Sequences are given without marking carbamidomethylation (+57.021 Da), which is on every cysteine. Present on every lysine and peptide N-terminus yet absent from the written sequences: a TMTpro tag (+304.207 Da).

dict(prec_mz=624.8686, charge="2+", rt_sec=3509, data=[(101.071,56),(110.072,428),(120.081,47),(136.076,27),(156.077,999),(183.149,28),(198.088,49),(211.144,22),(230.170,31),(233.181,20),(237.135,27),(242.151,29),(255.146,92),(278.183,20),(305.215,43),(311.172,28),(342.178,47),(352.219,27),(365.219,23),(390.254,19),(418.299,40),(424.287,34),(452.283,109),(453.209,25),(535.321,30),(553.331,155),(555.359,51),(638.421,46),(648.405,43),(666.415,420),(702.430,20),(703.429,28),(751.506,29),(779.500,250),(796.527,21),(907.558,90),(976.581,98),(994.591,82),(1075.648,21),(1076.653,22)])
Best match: FTLLQSVH
Est. probability: 0.99
Calculated mass: 1247.7199 Da
Error: +2.2 ppm
Matched intensity: 88%
Cleavages seen: 7 of 7
Protein match: Small ribosomal subunit protein uS10m (MRPS10, P82664)
Residues: 118-125
Taxon: Homo sapiens
Peptide ends: one end was not made by the enzyme
Order not fixed by the main ion series: none
Peak labels: {"imm Q": 101.071, "imm H": 110.072, "imm F": 120.081, "y1": 156.077, "y2-H2O": 237.135, "int LQ": 242.151, "y2": 255.146, "whole tag": 305.215, "y3": 342.178, "a1": 424.287, "b1": 452.283, "y4-NH3": 453.209, "b2-H2O": 535.321, "b2": 553.331, "a3": 638.421, "b3-H2O": 648.405, "b3": 666.415, "a4": 751.506, "b4": 779.500, "b5": 907.558, "b6-H2O": 976.581, "b6": 994.591, "b7-H2O": 1075.648, "b7-H2O isotope": 1076.653}

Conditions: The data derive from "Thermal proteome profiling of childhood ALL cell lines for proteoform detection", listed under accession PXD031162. The biological source of the sample is Homo sapiens. Conditions of this sample: material: cells; health: childhood B cell precursor acute lymphoblastic leukemia; extract: soluble protein after heat treatment; fraction: 55. The peptides result from digestion with trypsin. Note that the data were acquired on Q Exactive HF with HCD fragmentation.